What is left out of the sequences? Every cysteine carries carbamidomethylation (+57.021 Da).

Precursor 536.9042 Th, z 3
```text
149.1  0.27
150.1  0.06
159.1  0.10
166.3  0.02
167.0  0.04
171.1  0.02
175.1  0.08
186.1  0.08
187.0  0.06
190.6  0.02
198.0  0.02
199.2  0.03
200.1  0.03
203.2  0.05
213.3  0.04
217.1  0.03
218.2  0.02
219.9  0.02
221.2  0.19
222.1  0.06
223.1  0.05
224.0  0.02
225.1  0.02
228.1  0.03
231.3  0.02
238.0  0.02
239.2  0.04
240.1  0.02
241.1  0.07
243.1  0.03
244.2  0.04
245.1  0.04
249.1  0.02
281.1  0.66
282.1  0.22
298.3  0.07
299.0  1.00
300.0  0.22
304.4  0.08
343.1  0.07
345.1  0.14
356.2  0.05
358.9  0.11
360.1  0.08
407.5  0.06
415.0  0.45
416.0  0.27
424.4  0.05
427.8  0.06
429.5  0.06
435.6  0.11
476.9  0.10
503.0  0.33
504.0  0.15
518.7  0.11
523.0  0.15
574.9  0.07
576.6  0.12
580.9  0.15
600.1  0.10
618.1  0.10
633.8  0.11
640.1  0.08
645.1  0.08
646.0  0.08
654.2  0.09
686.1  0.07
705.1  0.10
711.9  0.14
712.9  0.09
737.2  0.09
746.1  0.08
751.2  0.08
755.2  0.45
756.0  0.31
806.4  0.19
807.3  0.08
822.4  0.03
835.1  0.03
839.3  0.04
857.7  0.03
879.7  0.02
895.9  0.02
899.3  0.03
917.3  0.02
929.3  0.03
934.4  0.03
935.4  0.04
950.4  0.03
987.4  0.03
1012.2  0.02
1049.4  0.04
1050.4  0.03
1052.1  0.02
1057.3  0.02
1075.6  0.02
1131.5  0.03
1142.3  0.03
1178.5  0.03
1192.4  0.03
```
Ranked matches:
- VSDEEDKTSEGQER, secure, 99%
Formula: C62H101N19O31
Intensity explained: 16%
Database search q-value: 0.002
Protein: Centromere protein C (CENPC, Q03188)
Location: 224-237
Neutral mass: 1607.691 Da
Assignments: a2 (159.1), y1 (175.1), y2 (304.4), y5 (618.1), y11^2+ (654.2), y6 (705.1), y12^2+ (711.9), y13^2+ (755.2), y7 (806.4), y7 iso1 (807.3), y8 (934.4), y9 (1049.4), y9 iso1 (1050.4), y10 (1178.5)

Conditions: The sample material stems from Homo sapiens. Sample details: treatment: Myc-Trap pull-down (bait ONECUT2-myc); extract: Myc-Trap immunoprecipitate, in-gel tryptic digest. Proteins were proteolysed with trypsin. Instrument = Orbitrap Fusion Lumos. Expect fragment mass errors of up to 0.5 m/z.